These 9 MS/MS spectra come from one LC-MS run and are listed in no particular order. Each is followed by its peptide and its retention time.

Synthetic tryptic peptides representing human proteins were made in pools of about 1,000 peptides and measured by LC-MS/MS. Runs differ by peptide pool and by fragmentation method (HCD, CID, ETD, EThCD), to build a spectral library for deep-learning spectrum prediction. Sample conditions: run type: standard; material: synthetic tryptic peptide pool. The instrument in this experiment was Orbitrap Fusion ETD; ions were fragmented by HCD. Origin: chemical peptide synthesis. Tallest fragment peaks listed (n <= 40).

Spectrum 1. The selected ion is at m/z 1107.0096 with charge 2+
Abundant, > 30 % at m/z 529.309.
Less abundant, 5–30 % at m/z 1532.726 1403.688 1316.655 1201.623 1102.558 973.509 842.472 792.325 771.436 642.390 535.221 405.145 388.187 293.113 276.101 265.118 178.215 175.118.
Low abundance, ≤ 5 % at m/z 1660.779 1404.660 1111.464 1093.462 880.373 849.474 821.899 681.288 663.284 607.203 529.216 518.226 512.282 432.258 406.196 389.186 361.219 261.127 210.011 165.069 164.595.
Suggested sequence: EYLM[Oxidation]QESDVEMAEIPASVR 99%
Matched peaks: y5 (529.309); y10 (1102.558); y6 (642.390); y8 (842.472); y13 (1403.688); y9 (973.509); y11 (1201.623); b3-18 (388.187); y14 (1532.726); b2 (293.113); y1 (175.118); y12 (1316.655); y7 (771.436); b4-18 (535.221); a2 (265.118); b6-18 (792.325); int(M[Oxidation]QE) (405.145); int(M[Oxidation]Q) (276.101); b5-18 (663.284); int(LM[Oxidation]Q) (389.186); b3 (406.196); b9-18 (1093.462); y15 (1660.779); y5-17 (512.282); b9 (1111.464); b5 (681.288); int(LM[Oxidation]) (261.127); int(LM[Oxidation]QE) (518.226); y3 (361.219); y15-18^2 (821.899); y4 (432.258)
Eluted at 39.5 min

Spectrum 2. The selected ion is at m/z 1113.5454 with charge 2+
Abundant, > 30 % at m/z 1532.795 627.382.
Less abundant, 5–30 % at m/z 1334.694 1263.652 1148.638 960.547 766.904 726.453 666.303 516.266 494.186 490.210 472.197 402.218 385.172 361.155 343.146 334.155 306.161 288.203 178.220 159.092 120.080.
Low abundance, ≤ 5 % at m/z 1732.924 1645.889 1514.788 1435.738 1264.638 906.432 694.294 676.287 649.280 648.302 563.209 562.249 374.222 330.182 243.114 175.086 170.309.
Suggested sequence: FWC[Carbamidomethyl]SLPTADTSSFVPLELR 99%
Matched peaks: y14 (1532.795); y5 (627.382); b2 (334.155); y10 (1148.638); a5 (666.303); y11 (1263.652); b3 (494.186); W immonium (159.092); a2 (306.161); y2 (288.203); int(C[Carbamidomethyl]SL-18) (343.146); y12 (1334.694); F immonium (120.080); int(PTAD) (385.172); y8 (960.547); int(C[Carbamidomethyl]SL) (361.155); y14^2 (766.904); y6 (726.453); y14-18 (1514.788); y15 (1645.889); y16 (1732.924); y13 (1435.738); b5 (694.294); b4-18 (563.209); b5-18 (676.287); y11 isotope (1264.638)
Eluted at 56.7 min

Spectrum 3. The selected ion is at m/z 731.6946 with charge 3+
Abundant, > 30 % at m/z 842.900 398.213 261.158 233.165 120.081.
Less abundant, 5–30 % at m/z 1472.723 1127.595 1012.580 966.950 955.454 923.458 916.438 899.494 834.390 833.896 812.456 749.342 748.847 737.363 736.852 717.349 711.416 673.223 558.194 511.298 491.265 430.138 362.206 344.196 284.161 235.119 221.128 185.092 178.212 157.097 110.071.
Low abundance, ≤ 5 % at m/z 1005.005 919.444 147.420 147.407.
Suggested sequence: FITFPDGC[Carbamidomethyl]QDISTSLIHNK 99%
Matched peaks: y15^2 (842.900); a2 (233.165); F immonium (120.081); b2 (261.158); y3 (398.213); y8 (899.494); b3-18 (344.196); int(PDGC[Carbamidomethyl]QD) (673.223); y16^2 (916.438); b3 (362.206); y15-17^2 (834.390); y15-18^2 (833.896); y10 (1127.595); b17^2 (966.950); y13^2 (736.852); y7 (812.456); y4 (511.298); H immonium (110.071); y6 (711.416); y13^2 isotope (737.363); y9 (1012.580); b4-18 (491.265); int(PDGC[Carbamidomethyl]Q) (558.194); int(PDGC[Carbamidomethyl]) (430.138); y13 (1472.723)
Eluted at 41.8 min

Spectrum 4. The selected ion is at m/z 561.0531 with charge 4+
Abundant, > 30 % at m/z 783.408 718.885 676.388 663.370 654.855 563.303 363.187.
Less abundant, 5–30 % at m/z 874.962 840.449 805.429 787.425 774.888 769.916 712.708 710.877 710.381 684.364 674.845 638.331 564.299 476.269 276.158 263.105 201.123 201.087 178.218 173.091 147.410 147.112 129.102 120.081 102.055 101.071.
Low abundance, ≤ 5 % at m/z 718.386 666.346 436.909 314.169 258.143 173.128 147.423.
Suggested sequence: AELNKQIVHFQQELSLSEK 99%
Matched peaks: y5 (563.303); b13^2 (783.408); y6 (676.388); b12^2 (718.885); y3 (363.187); b11^2 (654.855); a2 (173.091); y5 isotope (564.299); E immonium (102.055); y4 (476.269); b2 (201.087); int(LS) (201.123); b13-17^2 (774.888); F immonium (120.081); y1 (147.112); y1-18 (129.102); b12-17^2 (710.381); Q immonium (101.071); y7 (805.429); y2 (276.158); b6 (684.364); b15-17^2 (874.962); y7-18 (787.425); b11^3 (436.909); b6-18 (666.346); int(LS-28) (173.128); b3 (314.169); y2-18 (258.143)
Eluted at 37.7 min

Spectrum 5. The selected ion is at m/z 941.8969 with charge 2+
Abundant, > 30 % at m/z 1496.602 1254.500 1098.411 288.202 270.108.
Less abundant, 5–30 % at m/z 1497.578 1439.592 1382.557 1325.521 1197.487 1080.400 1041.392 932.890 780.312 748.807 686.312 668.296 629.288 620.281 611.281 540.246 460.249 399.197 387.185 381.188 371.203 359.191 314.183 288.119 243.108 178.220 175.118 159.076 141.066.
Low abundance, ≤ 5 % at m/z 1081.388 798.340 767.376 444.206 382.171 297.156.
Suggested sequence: ASEVGGGAGVGTC[Carbamidomethyl]C[Carbamidomethyl]C[Carbamidomethyl]GDLR 99%
Matched peaks: y9 (1098.411); y11 (1254.500); y2 (288.202); y15 (1496.602); b3-18 (270.108); b3 (288.119); y8 (1041.392); y14 (1439.592); y10 (1197.487); y13 (1382.557); y6 (780.312); prec-18^2 (932.890); b9-18 (668.296); y5 (620.281); b2-18 (141.066); y9-18 (1080.400); y1 (175.118); int(GGGA) (243.108); b2 (159.076); b8-18 (611.281); b9 (686.312); y4 (460.249); b4 (387.185); y15^2 (748.807); a4 (359.191); b7-18 (540.246); b8 (629.288); b5 (444.206); y9-17 (1081.388); y16^2 (798.340)
Eluted at 23.3 min

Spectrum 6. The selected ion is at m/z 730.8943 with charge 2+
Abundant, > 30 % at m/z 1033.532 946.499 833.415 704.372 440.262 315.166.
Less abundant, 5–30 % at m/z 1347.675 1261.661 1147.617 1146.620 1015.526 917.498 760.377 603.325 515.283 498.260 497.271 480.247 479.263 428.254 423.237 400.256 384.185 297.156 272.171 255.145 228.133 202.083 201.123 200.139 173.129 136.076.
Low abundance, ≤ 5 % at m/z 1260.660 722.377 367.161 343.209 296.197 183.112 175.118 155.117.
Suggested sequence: LSNLSLETYPAPR 99%
Matched peaks: y9 (1033.532); y7 (833.415); y8 (946.499); y4 (440.262); b3 (315.166); y6 (704.372); y5 (603.325); b3-18 (297.156); y10 isotope (1147.617); y10 (1146.620); int(NL-28) (200.139); b2 (201.123); y2 (272.171); a4 (400.256); int(SN) (202.083); int(NL) (228.133); y2-17 (255.145); b4 (428.254); y4-17 (423.237); y9-18 (1015.526); y11 isotope (1261.661); b5-18 (497.271); Y immonium (136.076); b5 (515.283); b5-17 (498.260); a2 (173.129); y11 (1260.660); b2-18 (183.112); y3 (343.209); y1 (175.118); prec-17^2 (722.377)
Eluted at 34.8 min

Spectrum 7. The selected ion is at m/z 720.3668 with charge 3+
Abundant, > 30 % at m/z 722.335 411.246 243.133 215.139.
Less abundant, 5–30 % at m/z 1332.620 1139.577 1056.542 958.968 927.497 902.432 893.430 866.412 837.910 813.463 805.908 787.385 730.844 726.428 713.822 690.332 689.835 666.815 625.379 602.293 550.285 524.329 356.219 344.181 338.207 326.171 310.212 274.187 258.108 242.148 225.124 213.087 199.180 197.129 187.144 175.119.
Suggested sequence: ELIETIQEM[Oxidation]ENSTTLHVR 90%
Matched peaks: a2 (215.139); b2 (243.133); y12-17^2 (722.335); y3 (411.246); y14^2 (837.910); y8 (927.497); y12^2 (730.844); y7 (813.463); b3-18 (338.207); y1 (175.119); y9 (1056.542); int(IET-18) (326.171); y15^2 (902.432); y5 (625.379); y2 (274.187); y16^2 (958.968); y13^2 (787.385); y6 (726.428); b2-18 (225.124); y4 (524.329); y15-18^2 (893.430); y11^2 (666.815); y10^2 (602.293); int(IET) (344.181); y11 (1332.620); int(IQ) (242.148); y10-64 (1139.577); y14-64^2 (805.908); b3 (356.219); int(QE) (258.108)
Eluted at 35.3 min

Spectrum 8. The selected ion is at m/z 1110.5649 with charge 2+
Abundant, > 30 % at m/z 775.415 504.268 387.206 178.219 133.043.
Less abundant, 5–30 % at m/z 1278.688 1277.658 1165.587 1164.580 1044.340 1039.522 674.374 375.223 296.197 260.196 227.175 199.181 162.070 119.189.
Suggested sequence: ILC[Carbamidomethyl]LSNNQIEM[Oxidation]ITGLEDLK 99%
Matched peaks: y7 (775.415); b3 (387.206); C(cam) immonium (133.043); y4 (504.268); y2 (260.196); y10 isotope (1165.587); y6 (674.374); y10 (1164.580); b9-17 (1039.522); b2 (227.175); y3 (375.223); y11 (1277.658); a2 (199.181)
Eluted at 51.4 min

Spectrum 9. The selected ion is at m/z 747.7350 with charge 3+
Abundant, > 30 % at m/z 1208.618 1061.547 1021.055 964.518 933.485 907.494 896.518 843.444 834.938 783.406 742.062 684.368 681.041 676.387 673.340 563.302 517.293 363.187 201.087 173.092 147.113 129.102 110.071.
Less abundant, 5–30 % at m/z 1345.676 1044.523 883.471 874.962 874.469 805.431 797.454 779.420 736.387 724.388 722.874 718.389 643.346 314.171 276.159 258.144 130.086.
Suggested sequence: AELNKQIVHFQQELSLSEK 99%
Matched peaks: b2 (201.087); y11^2 (673.340); a2 (173.092); H immonium (110.071); y3 (363.187); y17^3 (681.041); prec-17^3 (742.062); y16^2 (964.518); y15^2 (907.494); y1-18 (129.102); y14-17^2 (834.938); y10 (1208.618); y1 (147.113); y5 (563.302); y9 (1061.547); b9^2 (517.293); b8 (896.518); b13^2 (783.406); y17^2 (1021.055); y14^2 (843.444); y8 (933.485); y6 (676.387); b6 (684.368); y2-18 (258.144); y7 (805.431); y11 (1345.676); y13^2 (779.420); y1-17 (130.086); b7 (797.454); b15^2 (883.471); b3 (314.171); y9-17 (1044.523); y12^2 (722.874); y16^3 (643.346); y2 (276.159)
Eluted at 37.6 min